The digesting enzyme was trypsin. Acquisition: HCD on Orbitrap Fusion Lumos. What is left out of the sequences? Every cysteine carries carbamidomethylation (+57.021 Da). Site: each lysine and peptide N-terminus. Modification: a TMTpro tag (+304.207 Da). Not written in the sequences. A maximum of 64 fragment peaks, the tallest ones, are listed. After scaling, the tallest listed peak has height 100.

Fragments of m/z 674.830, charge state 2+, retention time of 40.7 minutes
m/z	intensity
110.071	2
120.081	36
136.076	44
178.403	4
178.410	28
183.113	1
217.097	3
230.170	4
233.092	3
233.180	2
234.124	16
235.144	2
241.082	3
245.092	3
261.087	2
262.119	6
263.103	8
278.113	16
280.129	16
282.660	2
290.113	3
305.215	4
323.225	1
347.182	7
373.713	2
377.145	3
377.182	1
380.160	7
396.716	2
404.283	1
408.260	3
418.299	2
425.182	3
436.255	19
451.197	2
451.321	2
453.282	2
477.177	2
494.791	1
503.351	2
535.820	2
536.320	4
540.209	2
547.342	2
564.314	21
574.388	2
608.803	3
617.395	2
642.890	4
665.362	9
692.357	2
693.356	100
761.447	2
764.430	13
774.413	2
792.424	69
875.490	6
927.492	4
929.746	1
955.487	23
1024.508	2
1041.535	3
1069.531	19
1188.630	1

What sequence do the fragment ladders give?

Precursor m/z 674.830 at 2+ works out to 1347.645 Da neutral mass.

From the N-terminus, the b series, with one proton (1.007) as its origin:
b1 436.255: +435.248 = M with the terminal +304.21
b2 564.314: +128.059 = Q
b3 693.356: +129.042 = E
b4 792.424: +99.068 = V
b5 955.487: +163.063 = Y
b6 1069.531: +114.044 = N
Beyond the last b ion, up to the whole peptide (MH+, less water): 261.11 = a gap that may be F + N (this step gives no order)

Combined: MQEVYN[261.11]. These steps give only the mass of each gap.

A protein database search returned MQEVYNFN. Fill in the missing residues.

261.11 Da is FN, whose residues add up to 261.111.
Whole peptide: calculated 1347.645 Da, measured 1347.645.

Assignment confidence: near certain, 99%
Annotation: imm F (120.08), imm Y (136.08), y2-18 (262.12), y2-17 (263.10), int(YN) (278.11), y2 (280.13), cleaved tag (305.22), y3-17 (377.15), int(VYN) (377.18), a1 (408.26), int(YNF) (425.18), b1 (436.26), a2 (536.32), y4-17 (540.21), b2 (564.31), a3 (665.36), b3 (693.36), a4 (764.43), b4-18 (774.41), b4 (792.42), a5 (927.49), b5 (955.49), a6 (1041.54), b6 (1069.53)